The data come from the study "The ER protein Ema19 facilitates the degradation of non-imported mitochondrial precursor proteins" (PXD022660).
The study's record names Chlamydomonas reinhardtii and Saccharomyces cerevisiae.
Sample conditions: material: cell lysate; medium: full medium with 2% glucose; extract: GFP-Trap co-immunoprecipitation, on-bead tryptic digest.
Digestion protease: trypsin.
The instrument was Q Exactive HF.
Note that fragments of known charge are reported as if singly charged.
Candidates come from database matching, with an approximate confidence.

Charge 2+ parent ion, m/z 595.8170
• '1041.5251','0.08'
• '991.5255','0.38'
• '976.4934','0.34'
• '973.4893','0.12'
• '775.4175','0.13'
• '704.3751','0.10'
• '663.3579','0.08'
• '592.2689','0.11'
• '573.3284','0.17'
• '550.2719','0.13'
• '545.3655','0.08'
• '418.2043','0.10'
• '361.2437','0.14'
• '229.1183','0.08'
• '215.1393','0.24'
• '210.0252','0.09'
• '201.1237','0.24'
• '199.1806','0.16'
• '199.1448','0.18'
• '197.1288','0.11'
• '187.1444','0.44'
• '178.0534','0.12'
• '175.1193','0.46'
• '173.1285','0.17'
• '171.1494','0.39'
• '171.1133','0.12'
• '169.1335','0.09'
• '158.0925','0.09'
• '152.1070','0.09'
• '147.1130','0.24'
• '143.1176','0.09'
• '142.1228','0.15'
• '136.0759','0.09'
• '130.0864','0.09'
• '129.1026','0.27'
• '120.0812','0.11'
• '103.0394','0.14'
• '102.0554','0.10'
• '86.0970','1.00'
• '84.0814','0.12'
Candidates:
* LTSNDDALTIK [very strong, 99%]
Molecular formula: C50H87N13O20; Calculated monoisotopic mass: 1189.6190 Da; Precursor error: +0.3 ppm; Matched intensity: 43%; Protein's organism: Saccharomyces cerevisiae; Order not shown by the fragments: L1-T2, S3-N4, A7-L8, T9-I10
Ion assignments:
y1: 147.1130
y3: 361.2437
y5: 545.3655
y7: 775.4175
y9: 976.4934
b2: 215.1393
y1-H2O: 129.1026
y1-NH3: 130.0864
b2-H2O: 197.1288
a2: 187.1444
imm. K-NH3: 84.0814
imm. L/I: 86.0970